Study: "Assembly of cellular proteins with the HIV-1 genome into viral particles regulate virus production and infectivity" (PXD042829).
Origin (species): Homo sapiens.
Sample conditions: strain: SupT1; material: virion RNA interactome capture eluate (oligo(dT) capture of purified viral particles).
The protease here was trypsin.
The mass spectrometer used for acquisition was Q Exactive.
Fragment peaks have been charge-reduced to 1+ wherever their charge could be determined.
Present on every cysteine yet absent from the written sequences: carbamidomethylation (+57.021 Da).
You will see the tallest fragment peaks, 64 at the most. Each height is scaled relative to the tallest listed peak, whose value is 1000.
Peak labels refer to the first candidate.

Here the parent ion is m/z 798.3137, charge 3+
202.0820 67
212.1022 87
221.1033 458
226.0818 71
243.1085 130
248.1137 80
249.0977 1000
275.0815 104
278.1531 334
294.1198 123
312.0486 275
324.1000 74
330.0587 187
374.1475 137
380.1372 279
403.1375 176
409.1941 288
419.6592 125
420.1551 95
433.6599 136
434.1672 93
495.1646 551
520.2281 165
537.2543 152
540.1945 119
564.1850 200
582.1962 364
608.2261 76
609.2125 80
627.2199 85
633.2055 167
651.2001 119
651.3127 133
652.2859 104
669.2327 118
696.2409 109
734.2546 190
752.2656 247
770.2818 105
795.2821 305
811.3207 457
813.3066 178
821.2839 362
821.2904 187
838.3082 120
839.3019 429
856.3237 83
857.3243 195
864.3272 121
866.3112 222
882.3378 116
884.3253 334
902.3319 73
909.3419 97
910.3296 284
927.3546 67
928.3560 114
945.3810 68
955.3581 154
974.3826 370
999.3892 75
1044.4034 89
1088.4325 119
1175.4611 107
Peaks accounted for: {"202.0820": "internal SN", "243.1085": "internal NQ", "248.1137": "b2-H2O", "249.0977": "b2-NH3", "275.0815": "internal CN", "278.1531": "y2", "324.1000": "internal YC", "374.1475": "internal NQM", "380.1372": "b3-NH3", "403.1375": "internal CNQ", "409.1941": "y3", "495.1646": "b4-NH3", "520.2281": "y4-NH3", "537.2543": "y4", "582.1962": "b5-NH3", "669.2327": "b6-NH3", "770.2818": "b7-NH3", "811.3207": "y6", "884.3253": "b8-H2O", "902.3319": "b8", "955.3581": "b9-H2O", "974.3826": "y7", "1044.4034": "b10", "1088.4325": "y8", "1175.4611": "y9"}
Assignment: QHMDSSTS(+27.99)AASSSNYCNQMMK - unlikely, 20%; alternatively QHMDS(+27.99)STSAASSSNYCNQMMK - unlikely, 15%; alternatively QHMDSSTSAAS(+27.99)SSNYCNQMMK - unlikely, 15%; alternatively QHMDSSTSAASS(+27.99)SNYCNQMMK - unlikely, 15%
The site of the modification is ambiguous.
Precursor neutral mass: 2391.919 Da